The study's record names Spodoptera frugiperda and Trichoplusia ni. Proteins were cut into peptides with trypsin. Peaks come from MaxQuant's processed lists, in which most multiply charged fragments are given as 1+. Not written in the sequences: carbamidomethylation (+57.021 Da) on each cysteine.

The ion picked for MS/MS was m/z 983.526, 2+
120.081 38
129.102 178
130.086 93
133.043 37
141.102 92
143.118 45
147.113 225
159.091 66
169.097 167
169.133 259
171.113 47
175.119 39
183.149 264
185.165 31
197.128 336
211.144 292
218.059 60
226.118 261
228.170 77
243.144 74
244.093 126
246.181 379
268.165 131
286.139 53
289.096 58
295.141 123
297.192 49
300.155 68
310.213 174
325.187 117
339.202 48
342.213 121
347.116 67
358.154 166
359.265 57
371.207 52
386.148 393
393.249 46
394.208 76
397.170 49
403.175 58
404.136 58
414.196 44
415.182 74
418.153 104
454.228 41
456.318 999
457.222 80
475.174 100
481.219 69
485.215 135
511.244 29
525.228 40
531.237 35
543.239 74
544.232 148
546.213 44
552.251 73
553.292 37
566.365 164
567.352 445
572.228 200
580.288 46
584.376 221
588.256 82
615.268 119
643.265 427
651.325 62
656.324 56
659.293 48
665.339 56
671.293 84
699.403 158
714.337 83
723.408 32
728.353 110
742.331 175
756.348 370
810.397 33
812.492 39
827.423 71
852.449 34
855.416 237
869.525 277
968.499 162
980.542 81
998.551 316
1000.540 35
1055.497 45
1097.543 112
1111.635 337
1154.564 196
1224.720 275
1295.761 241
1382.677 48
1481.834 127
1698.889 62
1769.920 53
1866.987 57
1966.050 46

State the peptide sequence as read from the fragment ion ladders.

Precursor: m/z 983.526; charge: 2+; neutral mass: 1965.037 Da.

Reading from the C-terminal end, the y series starts at water plus a proton (19.018):
y1 147.113: +128.095 = K
y2 246.181: +99.068 = V
y3 359.265: +113.084 = L/I
y4 456.318: +97.053 = P
y5 584.376: +128.058 = Q
y6 699.403: +115.027 = D
y7 812.492: +113.089 = L/I
y9 998.551: +186.059 = a gap that may be A + D, or E + G (this step gives no order)
y10 1111.635: +113.084 = L/I
y11 1224.720: +113.085 = L/I
y12 1295.761: +71.041 = A
y13 1481.834: +186.073 = W
y15 1698.889: +217.055 = a gap that may be C(+57.02) + G (this step gives no order)
y16 1769.920: +71.031 = A
y17 1866.987: +97.067 = P
The last y ion falls 99.06 short of MH+, which corresponds to V

b series (read from the N-terminus; start 1.007, a proton):
b2 197.128: +196.121 = a gap that may be P + V (this step gives no order)
b3 268.165: +71.037 = A
b4 325.187: +57.022 = G
b5 485.215: +160.028 = C(+57.02)
b6 671.293: +186.078 = W
b7 742.331: +71.038 = A
b8 855.416: +113.085 = L/I
b9 968.499: +113.083 = L/I
b10 1097.543: +129.044 = E
b11 1154.564: +57.021 = G
b13 1382.677: +228.113 = a gap that may be D + L/I, or E + V, or M + P (this step gives no order)

The peptide in the match is VPAGCWALIEGIDQPIVK, at 1965.039 Da by calculation. The mass differences alone cannot distinguish L from I.

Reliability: 0.99
Marked peaks: 456.318 y4+, 567.352 y5-NH3+, 643.265 int. PAGCWA, 386.148 int. PAGC, 246.181 y2+, 1111.635 y10+, 197.128 b2+, 998.551 y9+, 211.144 int. PI, 1224.720 y11+, 183.149 int. PI-CO, 226.118 int. QP, 169.133 a2+, 1295.761 y12+, 855.416 b8+, 147.113 y1+, 584.376 y5+, 572.228 int. PAGCW, 1154.564 b11+, 129.102 y1-H2O+, 742.331 b7+, 310.213 int. PIV, 169.097 int. PA, 968.499 b9+, 699.403 y6+, 485.215 b5+, 268.165 b3+, 1481.834 y13+, 244.093 int. DQ, 325.187 b4+, 1097.543 b10+, 418.153 int. CWA, 475.174 int. AGCW, 130.086 y1-NH3+, 141.102 int. PA-CO, 671.293 b6+, 714.337 a7+, 980.542 y9-H2O+, 457.222 a5+, 228.170 y2-H2O+, 415.182 int. EGID, 827.423 a8+, 300.155 int. IEG, 347.116 int. CW, 159.091 imm. W, 1698.889 y15+, 218.059 int. GC, 289.096 int. AGC, 404.136 int. GCW, 359.265 y3+, 1866.987 y17+, 1769.920 y16+, 286.139 int. GID, 371.207 int. WAL, 297.192 a4+, 339.202 int. QPI, 1382.677 b13+, 171.113 int. GI, 1966.050 precursor+, 143.118 int. GI-CO, 414.196 int. GIDQ, 454.228 int. IDQP, 812.492 y7+, 133.043 imm. C(cam), 531.237 int. CWAL